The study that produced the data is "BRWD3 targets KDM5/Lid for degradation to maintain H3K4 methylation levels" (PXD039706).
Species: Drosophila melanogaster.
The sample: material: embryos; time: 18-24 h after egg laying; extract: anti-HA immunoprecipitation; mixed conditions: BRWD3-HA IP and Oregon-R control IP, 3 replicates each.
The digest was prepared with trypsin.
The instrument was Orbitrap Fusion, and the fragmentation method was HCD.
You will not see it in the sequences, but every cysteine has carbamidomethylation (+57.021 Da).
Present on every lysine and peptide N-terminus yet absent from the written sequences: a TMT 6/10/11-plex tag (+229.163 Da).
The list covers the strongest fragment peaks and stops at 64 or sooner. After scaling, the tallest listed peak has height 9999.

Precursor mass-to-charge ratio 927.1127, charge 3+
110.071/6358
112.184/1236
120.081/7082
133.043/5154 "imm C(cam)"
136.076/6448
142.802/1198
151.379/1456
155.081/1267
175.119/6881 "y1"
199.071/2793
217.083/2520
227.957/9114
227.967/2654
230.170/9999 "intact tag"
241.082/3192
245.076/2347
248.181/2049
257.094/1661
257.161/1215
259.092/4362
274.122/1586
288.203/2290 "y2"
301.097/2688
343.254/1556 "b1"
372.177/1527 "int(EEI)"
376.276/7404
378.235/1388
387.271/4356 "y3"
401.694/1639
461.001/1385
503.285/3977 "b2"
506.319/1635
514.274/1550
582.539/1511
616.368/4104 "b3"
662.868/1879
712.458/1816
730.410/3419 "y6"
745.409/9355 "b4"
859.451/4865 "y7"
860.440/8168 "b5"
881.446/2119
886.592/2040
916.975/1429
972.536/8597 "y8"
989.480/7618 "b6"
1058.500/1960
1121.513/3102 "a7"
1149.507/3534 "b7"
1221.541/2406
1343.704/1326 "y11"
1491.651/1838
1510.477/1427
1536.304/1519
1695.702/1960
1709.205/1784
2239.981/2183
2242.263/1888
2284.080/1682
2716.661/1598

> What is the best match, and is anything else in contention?
LCLEDECASEEEIIEEVDVIR (confidence 99%)

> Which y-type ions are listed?
y1, y2, y3, y6, y7, y8 and y11.

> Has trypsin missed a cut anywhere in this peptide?
No.